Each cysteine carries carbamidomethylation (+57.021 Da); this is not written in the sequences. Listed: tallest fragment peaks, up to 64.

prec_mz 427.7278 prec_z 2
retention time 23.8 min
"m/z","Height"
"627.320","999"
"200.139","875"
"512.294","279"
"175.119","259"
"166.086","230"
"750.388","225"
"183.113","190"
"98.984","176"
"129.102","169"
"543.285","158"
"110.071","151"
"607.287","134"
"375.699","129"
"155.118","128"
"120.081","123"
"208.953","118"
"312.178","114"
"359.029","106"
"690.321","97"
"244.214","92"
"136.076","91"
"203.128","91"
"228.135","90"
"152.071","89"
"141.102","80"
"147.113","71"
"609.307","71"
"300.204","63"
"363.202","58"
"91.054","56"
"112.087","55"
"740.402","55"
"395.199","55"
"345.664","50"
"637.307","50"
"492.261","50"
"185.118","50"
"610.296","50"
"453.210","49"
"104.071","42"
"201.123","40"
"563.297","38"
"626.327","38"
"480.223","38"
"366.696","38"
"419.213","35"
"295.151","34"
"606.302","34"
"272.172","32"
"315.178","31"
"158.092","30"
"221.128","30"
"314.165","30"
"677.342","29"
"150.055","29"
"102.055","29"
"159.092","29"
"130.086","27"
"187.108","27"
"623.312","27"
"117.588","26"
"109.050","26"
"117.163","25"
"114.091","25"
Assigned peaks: y1 175.119; y2 312.178; y4 512.294; y5 627.320; y5(2+) 314.165; y6 740.402; b2 228.135; y1-NH3 158.092; y2-NH3 295.151; y5-H2O 609.307; y5-NH3 610.296; a2 200.139; p-NH3(2+) 419.213; internal SI-H2O 183.113; internal SI 201.123; internal DSIH 453.210; immonium H 110.071; immonium R-NH3 112.087
Top candidate: NIDSIHR
Estimated confidence: 0.99
Mods: none
Formula: C35H59N13O12
Error: +0.5 ppm
Matched intensity: 50%
Bonds covered: 5 of 6
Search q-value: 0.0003
Protein match: VPS9 domain-containing protein (EHI_163600, C4M3U1)
Residues: 40-46
Measured neutral mass: 853.441 Da
Residues whose order the peaks leave open: S4-I5

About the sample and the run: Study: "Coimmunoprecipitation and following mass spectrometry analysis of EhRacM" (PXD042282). The sample material stems from Entamoeba histolytica HM-1:IMSS. Sample conditions: strain: HM-1:IMSS; material: trophozoites; genotype: empty vector (pEhEx-HA mock); treatment: DSP crosslinking; medium: BIS medium; extract: anti-HA co-immunoprecipitation eluate. enzyme=trypsin. Instrument: Orbitrap Fusion Lumos.